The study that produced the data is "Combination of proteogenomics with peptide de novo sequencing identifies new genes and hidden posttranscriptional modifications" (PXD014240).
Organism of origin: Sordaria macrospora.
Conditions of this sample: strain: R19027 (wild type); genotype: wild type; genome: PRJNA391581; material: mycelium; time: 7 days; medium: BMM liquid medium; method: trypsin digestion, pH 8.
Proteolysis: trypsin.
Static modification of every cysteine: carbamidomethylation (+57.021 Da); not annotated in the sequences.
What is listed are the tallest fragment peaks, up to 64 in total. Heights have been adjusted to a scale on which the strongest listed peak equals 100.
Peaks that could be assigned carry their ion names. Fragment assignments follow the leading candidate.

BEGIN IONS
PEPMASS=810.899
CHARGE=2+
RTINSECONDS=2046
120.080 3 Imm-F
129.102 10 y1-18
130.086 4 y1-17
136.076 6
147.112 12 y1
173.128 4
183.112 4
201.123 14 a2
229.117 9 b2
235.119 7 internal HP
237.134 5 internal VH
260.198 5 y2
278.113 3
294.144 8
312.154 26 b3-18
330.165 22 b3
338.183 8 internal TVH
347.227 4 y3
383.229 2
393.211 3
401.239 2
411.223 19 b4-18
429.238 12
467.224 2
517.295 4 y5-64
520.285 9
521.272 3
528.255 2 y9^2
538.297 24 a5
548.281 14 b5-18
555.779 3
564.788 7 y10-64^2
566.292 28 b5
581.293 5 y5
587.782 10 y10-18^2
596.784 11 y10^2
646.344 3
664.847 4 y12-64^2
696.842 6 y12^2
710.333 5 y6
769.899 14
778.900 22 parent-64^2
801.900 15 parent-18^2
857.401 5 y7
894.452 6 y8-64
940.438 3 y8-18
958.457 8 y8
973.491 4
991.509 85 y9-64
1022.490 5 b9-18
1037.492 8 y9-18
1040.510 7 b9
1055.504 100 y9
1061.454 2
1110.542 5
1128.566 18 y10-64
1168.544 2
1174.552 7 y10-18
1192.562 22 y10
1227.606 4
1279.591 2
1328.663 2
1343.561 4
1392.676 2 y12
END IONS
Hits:
1. EVTVHPTFESM(ox)SLK (high)
Molecular formula: C71H113N17O24S
Calculated mass: 1619.7865 Da
Measured neutral mass: 1619.783 Da
Residues whose order the peaks leave open: E1-V2, S10-M11